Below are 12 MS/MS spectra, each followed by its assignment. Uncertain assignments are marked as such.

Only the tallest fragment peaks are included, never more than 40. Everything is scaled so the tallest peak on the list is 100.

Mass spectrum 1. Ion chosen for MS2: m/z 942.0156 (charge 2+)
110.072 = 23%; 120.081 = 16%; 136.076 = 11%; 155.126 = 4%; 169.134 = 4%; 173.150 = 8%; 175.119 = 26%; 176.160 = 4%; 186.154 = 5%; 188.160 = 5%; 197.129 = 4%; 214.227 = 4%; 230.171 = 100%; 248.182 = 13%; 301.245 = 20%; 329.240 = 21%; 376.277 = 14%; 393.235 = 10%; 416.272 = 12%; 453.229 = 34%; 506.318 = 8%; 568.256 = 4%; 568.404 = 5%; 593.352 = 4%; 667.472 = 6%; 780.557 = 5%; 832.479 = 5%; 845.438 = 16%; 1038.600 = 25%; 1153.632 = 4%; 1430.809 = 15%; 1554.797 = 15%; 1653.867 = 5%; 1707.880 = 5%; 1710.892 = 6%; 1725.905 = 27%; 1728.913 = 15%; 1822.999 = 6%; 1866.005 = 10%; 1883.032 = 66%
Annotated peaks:
175.119: y1 +R
453.229: y3 +FM
568.256: y4 +D
1038.600: y6 +LK[TMT6plex]
1153.632: y7 +D
1554.797: y10 +SWQ
329.240: b1 +[TMT6plex]-V
416.272: b2 +S
845.438: b5 +WQD
1430.809: b8 +LK[TMT6plex]D
301.245: a1
1883.032: precursor
120.081: immonium F
230.171: cleaved tag
Best match: [TMT6plex]-VSWQDLK[TMT6plex]DFMR
Reliability: very high, 99%
Modified residues: a TMT 6/10/11-plex tag on the N-terminus and a TMT 6/10/11-plex tag on K7
Source protein: Serine/arginine-rich splicing factor 5 (SRSF5, Q13243)

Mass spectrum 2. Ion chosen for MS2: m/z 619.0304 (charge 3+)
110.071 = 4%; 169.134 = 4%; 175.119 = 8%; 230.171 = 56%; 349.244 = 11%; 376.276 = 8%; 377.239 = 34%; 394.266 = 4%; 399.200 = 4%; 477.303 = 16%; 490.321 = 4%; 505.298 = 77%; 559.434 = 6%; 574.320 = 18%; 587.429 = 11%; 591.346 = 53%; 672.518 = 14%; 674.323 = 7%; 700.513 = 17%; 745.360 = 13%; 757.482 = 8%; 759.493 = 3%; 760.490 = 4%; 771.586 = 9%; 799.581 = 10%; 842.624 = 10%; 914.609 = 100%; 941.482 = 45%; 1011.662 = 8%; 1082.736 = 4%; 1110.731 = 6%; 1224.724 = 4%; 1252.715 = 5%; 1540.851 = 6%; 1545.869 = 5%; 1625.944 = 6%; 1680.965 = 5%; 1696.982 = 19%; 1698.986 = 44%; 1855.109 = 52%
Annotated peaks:
175.119: y1 +R
674.323: y8
745.360: y9 +A
941.482: y11 +PV
587.429: b1 +[TMT6plex]-K[TMT6plex]
700.513: b2 +L
799.581: b3 +V
914.609: b4 +D
1011.662: b5 +P
1110.731: b6 +V
1680.965: b14
399.200: y4-NH3
559.434: a1
672.518: a2
771.586: a3
1082.736: a6
230.171: cleaved tag
Best match: [TMT6plex]-K[TMT6plex]LVDPVAGSGGPGSR
Reliability: very high, 99%
Modified residues: a TMT 6/10/11-plex tag on the N-terminus and a TMT 6/10/11-plex tag on K1
Source protein: CD2 antigen cytoplasmic tail-binding protein 2 (CD2BP2, O95400)

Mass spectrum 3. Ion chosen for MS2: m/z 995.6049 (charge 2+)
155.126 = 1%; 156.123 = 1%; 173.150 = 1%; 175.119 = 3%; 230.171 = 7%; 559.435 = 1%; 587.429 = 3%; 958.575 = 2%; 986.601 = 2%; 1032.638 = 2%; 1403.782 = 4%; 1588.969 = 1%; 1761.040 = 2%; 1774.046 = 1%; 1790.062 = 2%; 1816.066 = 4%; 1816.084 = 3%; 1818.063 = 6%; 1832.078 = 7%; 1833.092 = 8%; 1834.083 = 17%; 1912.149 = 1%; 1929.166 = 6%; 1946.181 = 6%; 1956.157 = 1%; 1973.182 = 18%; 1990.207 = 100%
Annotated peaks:
175.119: y1 +R
1032.638: y7
1403.782: y11
587.429: b1 +[TMT6plex]-K[TMT6plex]
958.575: b5
1588.969: b9
1816.084: b11 +LN
559.435: a1
986.601: precursor-H2O^2+
1990.207: precursor
230.171: cleaved tag
Best match: [TMT6plex]-K[TMT6plex]GANEATK[TMT6plex]TLNR
Reliability: high, 90%
Modified residues: a TMT 6/10/11-plex tag on the N-terminus, a TMT 6/10/11-plex tag on K1 and a TMT 6/10/11-plex tag on K8
Source protein: NHP2-like protein 1 (SNU13, P55769)

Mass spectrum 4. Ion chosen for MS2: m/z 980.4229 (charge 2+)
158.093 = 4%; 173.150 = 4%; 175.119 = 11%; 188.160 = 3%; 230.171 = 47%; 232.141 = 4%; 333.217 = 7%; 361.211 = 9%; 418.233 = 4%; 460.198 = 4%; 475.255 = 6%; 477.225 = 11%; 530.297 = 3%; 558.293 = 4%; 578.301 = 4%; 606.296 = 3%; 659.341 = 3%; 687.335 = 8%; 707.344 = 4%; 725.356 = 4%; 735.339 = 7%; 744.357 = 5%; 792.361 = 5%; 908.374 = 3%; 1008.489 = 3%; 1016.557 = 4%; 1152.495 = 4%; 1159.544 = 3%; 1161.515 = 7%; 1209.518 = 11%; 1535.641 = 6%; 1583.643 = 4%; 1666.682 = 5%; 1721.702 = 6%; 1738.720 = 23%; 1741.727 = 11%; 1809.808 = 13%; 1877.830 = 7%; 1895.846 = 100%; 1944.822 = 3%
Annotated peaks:
175.119: y1 +R
232.141: y2 +G
477.225: y4 +NM
361.211: b1 +[TMT6plex]-M
418.233: b2 +G
475.255: b3 +G
606.296: b4 +M
735.339: b5 +E
792.361: b6 +G
158.093: y1-NH3
460.198: y4-NH3
1161.515: y12-CH4SO
1535.641: y16-CH4SO
333.217: a1
578.301: a4
707.344: a5
230.171: cleaved tag
Best match: [TMT6plex]-MGGMEGPFGGGM[Oxidation]ENMGR
Reliability: low, 50%
Alternative assignments: [TMT6plex]-MGGM[Oxidation]EGPFGGGMENMGR [low, 45%]
The fragments leave the site open.
Source protein: Heterogeneous nuclear ribonucleoprotein M (HNRNPM, P52272)

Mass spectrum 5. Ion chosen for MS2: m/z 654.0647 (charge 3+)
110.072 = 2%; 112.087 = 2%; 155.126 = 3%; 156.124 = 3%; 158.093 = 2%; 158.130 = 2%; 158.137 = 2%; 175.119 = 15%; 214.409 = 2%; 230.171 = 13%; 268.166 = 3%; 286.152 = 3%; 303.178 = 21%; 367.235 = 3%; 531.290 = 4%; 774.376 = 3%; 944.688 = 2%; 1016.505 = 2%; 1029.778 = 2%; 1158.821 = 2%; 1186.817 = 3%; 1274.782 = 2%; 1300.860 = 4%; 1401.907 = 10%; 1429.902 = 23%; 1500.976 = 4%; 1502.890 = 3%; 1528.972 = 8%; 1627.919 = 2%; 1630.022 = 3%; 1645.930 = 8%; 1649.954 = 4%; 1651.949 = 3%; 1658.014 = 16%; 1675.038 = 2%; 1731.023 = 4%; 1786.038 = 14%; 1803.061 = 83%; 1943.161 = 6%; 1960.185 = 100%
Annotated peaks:
175.119: y1 +R
303.178: y2 +Q
531.290: y4 +VE
774.376: y6 +NE
1016.505: y8 +LE
944.688: b2 +[TMT6plex]-K[TMT6plex]K[TMT6plex]
1186.817: b4 +LE
1300.860: b5 +N
1429.902: b6 +E
1528.972: b7 +V
1658.014: b8 +E
158.093: y1-NH3
286.152: y2-NH3
1029.778: a3
1158.821: a4
1401.907: a6
1500.976: a7
1630.022: a8
1960.185: precursor
112.087: immonium R-NH3
230.171: cleaved tag
Best match: [TMT6plex]-K[TMT6plex]K[TMT6plex]LENEVEQR
Reliability: very high, 99%
Modified residues: a TMT 6/10/11-plex tag on the N-terminus, a TMT 6/10/11-plex tag on K1 and a TMT 6/10/11-plex tag on K2
Source protein: Nucleoprotein TPR (TPR, P12270)

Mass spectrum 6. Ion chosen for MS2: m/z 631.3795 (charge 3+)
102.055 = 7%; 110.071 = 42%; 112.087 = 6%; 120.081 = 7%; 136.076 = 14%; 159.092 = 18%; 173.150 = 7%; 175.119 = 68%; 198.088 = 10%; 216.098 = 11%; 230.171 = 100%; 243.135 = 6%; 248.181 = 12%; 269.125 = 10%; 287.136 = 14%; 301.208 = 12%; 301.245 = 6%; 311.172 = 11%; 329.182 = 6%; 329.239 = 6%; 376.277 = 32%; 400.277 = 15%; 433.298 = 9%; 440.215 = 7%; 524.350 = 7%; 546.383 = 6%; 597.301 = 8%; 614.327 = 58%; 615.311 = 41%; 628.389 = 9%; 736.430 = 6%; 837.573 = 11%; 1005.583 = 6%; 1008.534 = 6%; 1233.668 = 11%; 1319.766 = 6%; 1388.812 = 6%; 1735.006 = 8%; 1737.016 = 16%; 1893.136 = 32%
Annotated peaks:
376.277: y1 +K[TMT6plex]
433.298: y2 +G
546.383: y3 +L
301.208: b1 +[TMT6plex]-A
1005.583: b5
1233.668: b7 +NN
230.171: cleaved tag
Best match: [TMT6plex]-AMTK[TMT6plex]DNNLLGK[TMT6plex]
Reliability: high, 90%
Modified residues: a TMT 6/10/11-plex tag on the N-terminus, a TMT 6/10/11-plex tag on K4 and a TMT 6/10/11-plex tag on K11

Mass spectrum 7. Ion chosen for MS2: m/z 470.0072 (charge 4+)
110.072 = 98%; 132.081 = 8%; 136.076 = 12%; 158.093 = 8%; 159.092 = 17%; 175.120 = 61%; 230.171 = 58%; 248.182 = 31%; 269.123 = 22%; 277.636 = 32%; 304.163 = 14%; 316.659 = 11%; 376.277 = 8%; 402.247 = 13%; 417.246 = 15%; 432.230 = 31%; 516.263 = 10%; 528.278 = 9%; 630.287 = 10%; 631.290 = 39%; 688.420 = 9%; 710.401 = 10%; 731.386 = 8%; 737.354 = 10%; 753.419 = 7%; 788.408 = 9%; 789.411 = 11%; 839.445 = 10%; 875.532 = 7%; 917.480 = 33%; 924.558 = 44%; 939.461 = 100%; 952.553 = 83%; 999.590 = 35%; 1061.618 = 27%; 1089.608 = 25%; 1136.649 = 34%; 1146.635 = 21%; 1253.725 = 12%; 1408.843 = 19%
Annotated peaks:
175.120: y1 +R
304.163: y2 +E
417.246: y3 +I
731.386: y5 +WQ
788.408: y6 +G
432.230: b2 +[TMT6plex]-SD
952.553: b4 +YK[TMT6plex]
1089.608: b5 +H
1146.635: b6 +G
158.093: y1-NH3
528.278: y4-NH3
924.558: a4
1061.618: a5
110.072: immonium H
136.076: immonium Y
159.092: immonium W
230.171: cleaved tag
Best match: [TMT6plex]-SDYK[TMT6plex]HGWQIER
Reliability: very high, 99%
Modified residues: a TMT 6/10/11-plex tag on the N-terminus and a TMT 6/10/11-plex tag on K4
Source protein: E3 ubiquitin-protein ligase RNF113A (RNF113A, O15541)

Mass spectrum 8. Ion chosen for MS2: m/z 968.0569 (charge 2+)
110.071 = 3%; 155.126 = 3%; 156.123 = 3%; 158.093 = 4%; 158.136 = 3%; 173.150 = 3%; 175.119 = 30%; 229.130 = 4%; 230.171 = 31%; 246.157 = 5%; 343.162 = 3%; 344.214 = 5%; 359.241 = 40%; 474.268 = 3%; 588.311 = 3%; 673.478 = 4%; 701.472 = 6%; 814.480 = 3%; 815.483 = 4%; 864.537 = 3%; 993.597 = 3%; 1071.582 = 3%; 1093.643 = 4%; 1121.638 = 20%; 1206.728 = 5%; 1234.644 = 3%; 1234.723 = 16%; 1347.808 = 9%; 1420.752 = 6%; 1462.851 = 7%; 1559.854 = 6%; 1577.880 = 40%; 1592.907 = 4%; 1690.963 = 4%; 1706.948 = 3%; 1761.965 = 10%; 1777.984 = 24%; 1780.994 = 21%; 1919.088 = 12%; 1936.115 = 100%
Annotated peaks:
175.119: y1 +R
246.157: y2 +A
359.241: y3 +I
474.268: y4 +D
588.311: y5 +N
814.480: y7 +LI
1071.582: y9 +QE
1234.644: y10 +Y
344.214: b1 +[TMT6plex]-N
701.472: b2 +K[TMT6plex]
864.537: b3 +Y
1121.638: b5 +QE
1234.723: b6 +L
1347.808: b7 +I
158.093: y1-NH3
229.130: y2-NH3
1559.854: b9-NH3
673.478: a2
1093.643: a5
1206.728: a6
343.162: IND internal
230.171: cleaved tag
Best match: [TMT6plex]-NK[TMT6plex]YQELINDIAR
Reliability: very high, 99%
Modified residues: a TMT 6/10/11-plex tag on the N-terminus and a TMT 6/10/11-plex tag on K2
Source protein: Ras GTPase-activating-like protein IQGAP1 (IQGAP1, P46940)

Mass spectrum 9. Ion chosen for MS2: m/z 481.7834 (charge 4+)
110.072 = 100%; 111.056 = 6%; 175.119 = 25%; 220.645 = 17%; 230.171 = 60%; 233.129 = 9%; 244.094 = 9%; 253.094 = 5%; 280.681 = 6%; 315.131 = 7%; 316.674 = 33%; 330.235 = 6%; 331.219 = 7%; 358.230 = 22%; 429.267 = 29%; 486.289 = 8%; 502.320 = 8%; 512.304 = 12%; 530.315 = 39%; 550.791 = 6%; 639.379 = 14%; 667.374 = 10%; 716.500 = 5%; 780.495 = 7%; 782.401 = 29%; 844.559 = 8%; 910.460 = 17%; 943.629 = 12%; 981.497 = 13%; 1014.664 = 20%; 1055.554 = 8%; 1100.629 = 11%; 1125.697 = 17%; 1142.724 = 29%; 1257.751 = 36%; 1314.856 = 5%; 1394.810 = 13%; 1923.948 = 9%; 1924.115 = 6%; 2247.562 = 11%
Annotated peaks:
175.119: y1 +R
716.500: y4 +ALK[TMT6plex]
844.559: y5 +Q
943.629: y6 +V
1014.664: y7 +A
1142.724: y8 +Q
1257.751: y9 +D
1394.810: y10 +H
358.230: b1 +[TMT6plex]-Q
429.267: b2 +A
530.315: b3 +T
667.374: b4 +H
782.401: b5 +D
910.460: b6 +Q
981.497: b7 +A
1125.697: y8-NH3
512.304: b3-H2O
330.235: a1
502.320: a3
639.379: a4
1924.115: precursor
244.094: DQ internal
253.094: HD internal
315.131: DQA internal
110.072: immonium H
230.171: cleaved tag
Best match: [TMT6plex]-QATHDQAVQALK[TMT6plex]R
Reliability: very high, 99%
Modified residues: a TMT 6/10/11-plex tag on the N-terminus and a TMT 6/10/11-plex tag on K12
Source protein: Beta-2-syntrophin (SNTB2, Q13425)

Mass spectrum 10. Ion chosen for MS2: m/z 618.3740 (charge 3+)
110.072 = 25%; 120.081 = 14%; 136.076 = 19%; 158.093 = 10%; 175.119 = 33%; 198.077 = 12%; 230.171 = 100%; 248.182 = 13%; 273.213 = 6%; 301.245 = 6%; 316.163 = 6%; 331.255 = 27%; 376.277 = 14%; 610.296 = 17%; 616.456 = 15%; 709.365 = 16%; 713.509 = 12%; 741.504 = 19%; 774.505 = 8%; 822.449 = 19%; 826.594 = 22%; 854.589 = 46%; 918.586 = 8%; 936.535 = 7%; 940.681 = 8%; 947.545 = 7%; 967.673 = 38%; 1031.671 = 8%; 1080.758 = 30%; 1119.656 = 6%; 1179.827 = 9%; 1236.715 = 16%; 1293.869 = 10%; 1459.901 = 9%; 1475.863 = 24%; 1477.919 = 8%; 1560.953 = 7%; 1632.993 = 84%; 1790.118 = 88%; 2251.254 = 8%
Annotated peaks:
175.119: y1 +R
610.296: y6
709.365: y7 +V
822.449: y8 +L
1119.656: y11 +ALI
918.586: b4
1031.671: b5 +I
158.093: y1-NH3
316.163: y3-NH3
1459.901: y12-NH3
741.504: b3-CH4SO
854.589: b4-CH4SO
967.673: b5-CH4SO
1080.758: b6-CH4SO
1179.827: b7-CH4SO
1293.869: b9-CH4SO
136.076: immonium Y
230.171: cleaved tag
Best match: [TMT6plex]-M[Oxidation]K[TMT6plex]ALILVGGYGTR
Reliability: very high, 99%
Modified residues: a TMT 6/10/11-plex tag on the N-terminus, oxidation on M1 and a TMT 6/10/11-plex tag on K2
Source protein: Mannose-1-phosphate guanylyltransferase catalytic subunit beta (GMPPB, Q9Y5P6)

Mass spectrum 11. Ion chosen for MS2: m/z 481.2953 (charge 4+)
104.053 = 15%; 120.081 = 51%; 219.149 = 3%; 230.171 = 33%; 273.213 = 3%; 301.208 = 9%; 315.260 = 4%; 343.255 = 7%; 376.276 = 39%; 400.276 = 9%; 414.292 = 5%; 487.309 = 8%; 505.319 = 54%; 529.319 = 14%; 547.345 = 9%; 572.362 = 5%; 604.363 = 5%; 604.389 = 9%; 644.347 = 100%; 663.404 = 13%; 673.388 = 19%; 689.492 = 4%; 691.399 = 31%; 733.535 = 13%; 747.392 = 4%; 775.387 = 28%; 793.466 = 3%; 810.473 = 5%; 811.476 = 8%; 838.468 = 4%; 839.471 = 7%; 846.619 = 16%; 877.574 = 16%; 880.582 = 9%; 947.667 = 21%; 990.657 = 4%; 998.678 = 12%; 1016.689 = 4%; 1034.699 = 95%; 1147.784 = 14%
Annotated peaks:
376.276: y1 +K[TMT6plex]
733.535: y2 +K[TMT6plex]
846.619: y3 +L
947.667: y4 +T
1034.699: y5 +S
1147.784: y6 +I
301.208: b1 +[TMT6plex]-A
414.292: b2 +L
529.319: b3 +D
644.347: b4 +D
775.387: b5 +M
1016.689: y5-H2O
273.213: a1
747.392: a5
104.053: immonium M
230.171: cleaved tag
Best match: [TMT6plex]-ALDDMISTLK[TMT6plex]K[TMT6plex]
Reliability: very high, 99%
Modified residues: a TMT 6/10/11-plex tag on the N-terminus, a TMT 6/10/11-plex tag on K10 and a TMT 6/10/11-plex tag on K11
Source protein: T-complex protein 1 subunit gamma (CCT3, P49368)

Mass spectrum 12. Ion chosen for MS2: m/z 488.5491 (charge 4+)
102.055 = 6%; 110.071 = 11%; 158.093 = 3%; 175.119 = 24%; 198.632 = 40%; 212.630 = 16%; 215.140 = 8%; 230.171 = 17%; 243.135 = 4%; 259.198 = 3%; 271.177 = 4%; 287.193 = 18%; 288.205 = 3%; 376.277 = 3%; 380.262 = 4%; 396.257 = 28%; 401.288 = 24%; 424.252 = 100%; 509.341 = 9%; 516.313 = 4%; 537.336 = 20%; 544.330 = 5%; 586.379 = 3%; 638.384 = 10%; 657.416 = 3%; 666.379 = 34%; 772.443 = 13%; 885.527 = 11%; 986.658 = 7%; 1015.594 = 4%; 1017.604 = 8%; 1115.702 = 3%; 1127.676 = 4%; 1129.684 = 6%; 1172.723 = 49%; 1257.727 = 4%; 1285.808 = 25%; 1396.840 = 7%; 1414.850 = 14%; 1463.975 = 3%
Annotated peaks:
175.119: y1 +R
288.205: y2 +I
401.288: y3 +I
516.313: y4 +D
986.658: y6 +K[TMT6plex]L
1115.702: y7 +E
1172.723: y8 +G
1285.808: y9 +I
1414.850: y10 +E
287.193: b1 +[TMT6plex]-G
424.252: b2 +H
212.630: b2^2+
537.336: b3 +L
666.379: b4 +E
158.093: y1-NH3
271.177: y2-NH3
1396.840: y10-H2O
259.198: a1
396.257: a2
509.341: a3
638.384: a4
215.140: LE-CO internal
243.135: LE internal
544.330: GEK[TMT6plex] internal
586.379: K[TMT6plex]LD internal
657.416: IGEK[TMT6plex] internal
102.055: immonium E
110.071: immonium H
230.171: cleaved tag
Best match: [TMT6plex]-GHLEIGEK[TMT6plex]LDIIR
Reliability: very high, 99%
Modified residues: a TMT 6/10/11-plex tag on the N-terminus and a TMT 6/10/11-plex tag on K8
Source protein: Serine--tRNA ligase, mitochondrial (SARS2, Q9NP81)

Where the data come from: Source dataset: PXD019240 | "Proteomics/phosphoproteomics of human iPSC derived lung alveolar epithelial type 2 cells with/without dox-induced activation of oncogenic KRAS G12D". The biological source of the sample is Homo sapiens. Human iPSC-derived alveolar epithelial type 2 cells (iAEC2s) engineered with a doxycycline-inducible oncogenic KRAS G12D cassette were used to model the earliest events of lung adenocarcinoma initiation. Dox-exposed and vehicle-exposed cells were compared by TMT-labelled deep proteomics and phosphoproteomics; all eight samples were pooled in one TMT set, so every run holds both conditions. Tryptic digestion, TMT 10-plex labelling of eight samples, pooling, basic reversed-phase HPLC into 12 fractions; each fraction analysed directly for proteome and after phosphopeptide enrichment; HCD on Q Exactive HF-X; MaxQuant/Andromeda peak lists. Cleavage enzyme: trypsin. Measurements were performed with Q Exactive HF-X as the instrument. The peak lists were processed by MaxQuant, which moves fragments of known charge to their 1+ m/z.